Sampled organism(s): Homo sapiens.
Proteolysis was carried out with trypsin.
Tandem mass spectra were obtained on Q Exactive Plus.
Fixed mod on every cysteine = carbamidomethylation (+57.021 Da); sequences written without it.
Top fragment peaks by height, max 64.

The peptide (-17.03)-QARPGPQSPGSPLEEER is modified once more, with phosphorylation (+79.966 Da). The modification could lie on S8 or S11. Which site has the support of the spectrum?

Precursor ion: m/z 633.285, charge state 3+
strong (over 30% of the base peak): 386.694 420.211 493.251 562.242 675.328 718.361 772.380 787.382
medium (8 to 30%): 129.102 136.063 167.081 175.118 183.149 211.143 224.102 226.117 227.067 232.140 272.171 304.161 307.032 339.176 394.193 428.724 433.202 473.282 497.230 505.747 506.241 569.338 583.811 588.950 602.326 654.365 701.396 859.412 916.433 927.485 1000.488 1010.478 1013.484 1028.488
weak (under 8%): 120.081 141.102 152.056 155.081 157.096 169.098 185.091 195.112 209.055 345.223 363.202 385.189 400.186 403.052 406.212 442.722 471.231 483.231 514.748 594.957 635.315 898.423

The peptide is (-17.03)-QARPGPQS(+79.97)PGSPLEEER; the site is S8. The evidence from y7 at 859.412, y8 at 916.433 and y9 at 1013.484 fits S8 and not S11.

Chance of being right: 0.99
Peak assignments:
* 772.38 = y6
* 386.69 = y6 2+
* 787.38 = b8-H3PO4
* 675.33 = y5
* 493.25 = b5
* 562.24 = y4
* 718.36 = b7
* 175.12 = y1
* 916.43 = y8
* 339.18 = b3
* 304.16 = y2
* 1028.49 = b11-H3PO4
* 183.15 = internal PL-CO
* 859.41 = y7
* 394.19 = b8-H3PO4 2+
* 1013.48 = y9
* 433.20 = y3
* 167.08 = internal SP-H2O
* 211.14 = internal PL
* 226.12 = internal PQ
* 157.10 = internal SP-CO
* 155.08 = a2
* 442.72 = b9-H3PO4 2+
* 898.42 = y8-H2O
* 514.75 = b11-H3PO4 2+
* 471.23 = b10-H3PO4 2+
* 185.09 = internal SP